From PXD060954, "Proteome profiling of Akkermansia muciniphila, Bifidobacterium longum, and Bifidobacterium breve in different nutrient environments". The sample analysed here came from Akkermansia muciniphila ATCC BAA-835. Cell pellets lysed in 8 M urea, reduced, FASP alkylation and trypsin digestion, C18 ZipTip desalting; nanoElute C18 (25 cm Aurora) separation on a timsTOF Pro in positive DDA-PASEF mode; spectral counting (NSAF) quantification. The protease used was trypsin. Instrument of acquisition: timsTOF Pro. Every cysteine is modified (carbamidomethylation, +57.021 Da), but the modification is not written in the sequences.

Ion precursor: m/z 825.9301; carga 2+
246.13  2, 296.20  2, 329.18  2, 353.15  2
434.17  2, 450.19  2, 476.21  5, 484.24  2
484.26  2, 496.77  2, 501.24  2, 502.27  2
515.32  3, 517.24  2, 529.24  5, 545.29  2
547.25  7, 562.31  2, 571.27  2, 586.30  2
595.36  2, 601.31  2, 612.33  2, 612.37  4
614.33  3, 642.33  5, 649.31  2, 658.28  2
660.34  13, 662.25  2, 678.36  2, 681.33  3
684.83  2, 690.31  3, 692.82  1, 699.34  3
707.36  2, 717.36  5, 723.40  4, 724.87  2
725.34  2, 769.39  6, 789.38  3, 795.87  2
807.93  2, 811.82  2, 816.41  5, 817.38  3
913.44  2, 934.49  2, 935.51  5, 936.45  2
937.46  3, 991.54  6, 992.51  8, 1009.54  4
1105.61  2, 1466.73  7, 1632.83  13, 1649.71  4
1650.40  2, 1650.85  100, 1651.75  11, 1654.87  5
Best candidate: IASGSMLGPD[-18.0106]QPINLR
Match confidence: medium
Other candidates: IASGS[-18.0106]MLGPDQPINLR - very low
Too few site-determining ions to place the modification firmly.
Source protein: Malate dehydrogenase (mdh, B2UKY5); Position in protein: 24-39; Protein's organism: Akkermansia muciniphila
Fragment annotation under the best match:
y4 515.32
y5 612.37
y8 934.49
y9 991.54
y14 1466.73
y15^2+ 769.39
b4 329.18
b6 547.25
b7 660.34
b8 717.36
y5-17 595.36
y6-17 723.40
y14-18^2+ 724.87
b6-18 529.24
b7-18 642.33
b8-18 699.34
precursor 1650.85